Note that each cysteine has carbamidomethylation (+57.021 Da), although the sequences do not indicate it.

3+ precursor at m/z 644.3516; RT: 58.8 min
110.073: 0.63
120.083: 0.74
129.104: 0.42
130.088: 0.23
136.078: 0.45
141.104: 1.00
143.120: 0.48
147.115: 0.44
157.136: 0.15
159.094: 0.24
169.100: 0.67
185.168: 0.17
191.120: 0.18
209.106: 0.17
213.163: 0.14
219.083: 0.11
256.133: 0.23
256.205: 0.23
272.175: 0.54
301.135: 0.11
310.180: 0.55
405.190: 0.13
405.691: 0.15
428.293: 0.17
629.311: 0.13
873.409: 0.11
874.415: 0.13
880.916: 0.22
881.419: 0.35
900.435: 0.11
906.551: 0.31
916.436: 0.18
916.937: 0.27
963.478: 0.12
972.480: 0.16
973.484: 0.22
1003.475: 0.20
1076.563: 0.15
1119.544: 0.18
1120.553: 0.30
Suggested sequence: M(ox)EFFLNNLPIEGHLLK
Posterior probability: 0.60
Other possibilities: other (confidence 0.40)
Observed mass: 1930.033 Da
Matched peaks:
mz,ion
147.115,y1
906.551,y8
130.088,y1-NH3
110.073,immonium H
120.083,immonium F

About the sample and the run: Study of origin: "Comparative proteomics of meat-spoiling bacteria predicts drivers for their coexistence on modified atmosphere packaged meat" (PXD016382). The sample: material: bacterial cells; medium: meat simulation medium; time: exponential growth phase. Digestion of the proteins employed trypsin. Instrument: Q Exactive HF-X; fragmentation: HCD.